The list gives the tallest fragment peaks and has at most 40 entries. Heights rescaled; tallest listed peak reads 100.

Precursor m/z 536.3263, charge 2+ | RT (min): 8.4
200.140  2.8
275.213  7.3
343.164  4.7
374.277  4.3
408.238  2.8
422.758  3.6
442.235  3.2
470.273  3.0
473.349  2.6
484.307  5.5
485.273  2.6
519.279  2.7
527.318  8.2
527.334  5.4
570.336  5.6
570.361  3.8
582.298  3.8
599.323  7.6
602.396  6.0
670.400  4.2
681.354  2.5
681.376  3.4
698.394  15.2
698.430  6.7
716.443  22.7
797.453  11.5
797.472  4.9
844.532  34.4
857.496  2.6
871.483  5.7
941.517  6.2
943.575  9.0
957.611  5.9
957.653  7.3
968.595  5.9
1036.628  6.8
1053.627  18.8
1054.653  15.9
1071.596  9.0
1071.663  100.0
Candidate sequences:
  NLKNEVVKK, 99%
Modifications: none
Calculated mass: 1070.6448 Da
Mass error: -6.3 ppm
Intensity explained: 67%
Measured neutral mass: 1070.638 Da
Marked peaks:
m/z 275.213: y2
m/z 374.277: y3
m/z 473.349: y4
m/z 602.396: y5
m/z 716.443: y6
m/z 844.532: y7
m/z 422.758: y7^2
m/z 957.611: y8
m/z 470.273: b4
m/z 599.323: b5
m/z 698.394: b6
m/z 797.453: b7
m/z 698.430: y6-H2O
m/z 582.298: b5-NH3
m/z 681.354: b6-NH3
m/z 200.140: a2
m/z 527.318: prec-H2O^2
m/z 1071.663: prec
m/z 343.164: internal NEV
m/z 442.235: internal NEVV
m/z 485.273: internal LKNE

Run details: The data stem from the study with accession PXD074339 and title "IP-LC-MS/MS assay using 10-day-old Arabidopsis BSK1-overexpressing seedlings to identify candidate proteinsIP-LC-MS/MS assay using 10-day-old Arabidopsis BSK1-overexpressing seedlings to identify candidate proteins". The origin of the sample is Arabidopsis thaliana. enzyme=trypsin. MS2 spectra: CID, acquired on timsTOF Pro.